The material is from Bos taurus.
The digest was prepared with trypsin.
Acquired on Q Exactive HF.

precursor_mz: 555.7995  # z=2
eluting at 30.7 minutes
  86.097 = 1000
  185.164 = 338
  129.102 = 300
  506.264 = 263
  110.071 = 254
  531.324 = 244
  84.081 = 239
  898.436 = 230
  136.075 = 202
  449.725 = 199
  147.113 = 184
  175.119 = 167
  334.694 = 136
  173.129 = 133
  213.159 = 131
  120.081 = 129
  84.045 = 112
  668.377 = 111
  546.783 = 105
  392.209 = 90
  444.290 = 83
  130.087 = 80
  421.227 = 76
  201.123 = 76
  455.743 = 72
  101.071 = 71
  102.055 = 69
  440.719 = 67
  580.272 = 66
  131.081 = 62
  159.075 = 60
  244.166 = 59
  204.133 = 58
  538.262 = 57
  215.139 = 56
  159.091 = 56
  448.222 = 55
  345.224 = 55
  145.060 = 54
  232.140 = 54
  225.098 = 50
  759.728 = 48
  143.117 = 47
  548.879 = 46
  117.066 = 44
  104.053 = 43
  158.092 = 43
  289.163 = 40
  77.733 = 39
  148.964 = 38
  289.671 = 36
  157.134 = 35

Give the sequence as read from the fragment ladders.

Charge 2+ and m/z 555.7995 put the neutral mass of the precursor at 1109.584 Da.

y series from the C-terminal end, starting value H2O + H+ (19.018):
y1 175.119: +156.101 = R
y2 232.140: +57.021 = G
y3 345.224: +113.084 = L/I
y4 444.290: +99.066 = V
y5 531.324: +87.034 = S
y6 668.377: +137.053 = H
y8 898.436: +230.059 = maybe D + D
Final y -> MH+: 212.16 = perhaps L/I + V (order unknown)

From the N-terminus, the b series, with one proton (1.007) as its origin:
b2 213.159: +212.152 = perhaps L/I + V (order unknown)
b ion 580.272: +367.113 = a gap (residues unknown)

What the steps support is [212.152][230.059]HSVLGR; they leave the rest open. Each L may be isoleucine.

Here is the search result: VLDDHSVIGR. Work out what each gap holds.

212.152: VL, 212.152 by calculation
230.059: DD, 230.054 by calculation
Whole peptide: calculated 1109.583 Da, measured 1109.584.

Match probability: 0.99
What each peak is: 86.097 [Imm-L/I]; 110.071 [Imm-H]; 158.092 [y1-NH3]; 175.119 [y1]; 185.164 [a2]; 213.159 [b2]; 225.098 [internal-HS]; 232.140 [y2]; 334.694 [y6++]; 345.224 [y3]; 392.209 [y7++]; 440.719 [y8-H2O++]; 444.290 [y4]; 449.725 [y8++]; 506.264 [y9++]; 531.324 [y5]; 580.272 [b5]; 668.377 [y6]; 898.436 [y8]